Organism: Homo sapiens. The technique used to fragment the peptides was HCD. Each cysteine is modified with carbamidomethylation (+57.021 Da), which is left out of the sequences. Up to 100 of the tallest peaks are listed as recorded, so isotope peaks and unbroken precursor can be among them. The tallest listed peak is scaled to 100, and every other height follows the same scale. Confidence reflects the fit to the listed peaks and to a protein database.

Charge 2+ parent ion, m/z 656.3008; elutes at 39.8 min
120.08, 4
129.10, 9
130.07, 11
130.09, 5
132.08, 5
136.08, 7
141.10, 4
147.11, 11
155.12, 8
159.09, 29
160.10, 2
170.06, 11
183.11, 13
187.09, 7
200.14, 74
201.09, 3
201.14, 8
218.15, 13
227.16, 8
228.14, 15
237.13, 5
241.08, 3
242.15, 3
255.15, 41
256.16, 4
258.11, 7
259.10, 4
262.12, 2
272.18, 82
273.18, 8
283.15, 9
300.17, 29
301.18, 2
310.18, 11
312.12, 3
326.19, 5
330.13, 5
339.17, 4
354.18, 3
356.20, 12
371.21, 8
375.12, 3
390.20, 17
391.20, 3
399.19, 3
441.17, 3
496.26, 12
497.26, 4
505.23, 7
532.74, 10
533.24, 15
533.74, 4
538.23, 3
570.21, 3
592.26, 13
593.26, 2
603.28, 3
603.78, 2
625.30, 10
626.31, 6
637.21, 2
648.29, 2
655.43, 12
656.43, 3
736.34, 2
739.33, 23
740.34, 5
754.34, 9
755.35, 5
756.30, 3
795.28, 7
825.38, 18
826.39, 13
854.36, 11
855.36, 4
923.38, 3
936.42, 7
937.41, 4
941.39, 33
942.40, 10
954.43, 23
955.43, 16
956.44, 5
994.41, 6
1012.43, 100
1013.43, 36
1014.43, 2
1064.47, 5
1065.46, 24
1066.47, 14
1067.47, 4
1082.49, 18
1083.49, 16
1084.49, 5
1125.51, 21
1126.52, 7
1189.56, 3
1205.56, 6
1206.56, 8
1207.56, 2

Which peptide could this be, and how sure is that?
WLASDFSDGDAK
Chance of being right: 99%
Other possibilities: none

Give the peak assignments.
147.11 → y1 +K
218.15 → y2 +A
390.20 → y4 +GD
505.23 → y5 +D
592.26 → y6 +S
739.33 → y7 +F
854.36 → y8 +D
941.39 → y9 +S
1012.43 → y10 +A
1125.51 → y11 +L
300.17 → b2 +WL
371.21 → b3 +A
129.10 → y1-H2O
130.09 → y1-NH3
200.14 → y2-H2O
923.38 → y9-H2O
994.41 → y10-H2O
272.18 → a2
375.12 → SDGD internal
120.08 → imm. F
159.09 → imm. W
160.10 → imm. W isotope
201.14 → y2-H2O isotope
273.18 → a2 isotope
301.18 → b2 isotope
391.20 → y4 isotope
593.26 → y6 isotope
740.34 → y7 isotope
855.36 → y8 isotope
942.40 → y9 isotope
1013.43 → y10 isotope
1014.43 → y10 2nd isotope
1126.52 → y11 isotope

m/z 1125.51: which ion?
Ion y11 is the peak at m/z 1125.51: the last 11 residues (LASDFSDGDAK), charge 1+.